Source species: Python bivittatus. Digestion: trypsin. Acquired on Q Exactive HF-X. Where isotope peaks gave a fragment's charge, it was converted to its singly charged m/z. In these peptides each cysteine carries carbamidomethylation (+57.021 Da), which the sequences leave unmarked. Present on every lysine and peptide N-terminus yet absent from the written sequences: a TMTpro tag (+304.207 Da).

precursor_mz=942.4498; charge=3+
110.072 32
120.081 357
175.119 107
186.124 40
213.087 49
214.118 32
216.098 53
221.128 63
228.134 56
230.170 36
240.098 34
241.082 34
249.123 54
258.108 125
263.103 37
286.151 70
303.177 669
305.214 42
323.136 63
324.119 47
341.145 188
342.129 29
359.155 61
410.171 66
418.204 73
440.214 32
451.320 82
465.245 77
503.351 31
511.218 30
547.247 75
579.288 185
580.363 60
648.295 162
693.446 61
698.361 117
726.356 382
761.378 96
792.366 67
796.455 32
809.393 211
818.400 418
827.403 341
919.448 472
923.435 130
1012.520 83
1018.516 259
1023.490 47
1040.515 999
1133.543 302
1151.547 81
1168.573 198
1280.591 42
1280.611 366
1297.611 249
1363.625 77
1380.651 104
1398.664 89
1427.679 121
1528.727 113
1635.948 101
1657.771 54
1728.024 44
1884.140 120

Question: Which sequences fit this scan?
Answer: CNFTNVQETFFDVTGLTEDQR
Estimated confidence: very high

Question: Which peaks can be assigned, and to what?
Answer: 120.081 imm. F, 175.119 y1, 186.124 internal-NV-28, 214.118 internal-NV, 216.098 internal-TN, 221.128 internal-FT-28, 228.134 internal-VQ, 240.098 internal-QE-18, 249.123 internal-FT, 258.108 internal-QE, 263.103 internal-FD, 286.151 y2-17, 303.177 y2, 305.214 cleaved tag, 341.145 internal-QET-18, 359.155 internal-QET, 410.171 internal-FFD, 418.204 y3, 465.245 b1, 511.218 internal-TFFD, 547.247 y4, 579.288 b2, 648.295 y5, 698.361 a3, 726.356 b3, 761.378 y6, 809.393 b4-18, 818.400 y7, 827.403 b4, 919.448 y8, 923.435 b5-18, 1012.520 a6, 1018.516 y9, 1023.490 b6-17, 1040.515 b6, 1133.543 y10, 1151.547 b7-17, 1168.573 b7, 1280.591 b8-17, 1280.611 y11, 1297.611 b8, 1380.651 b9-18, 1398.664 b9, 1427.679 y12, 1528.727 y13, 1657.771 y14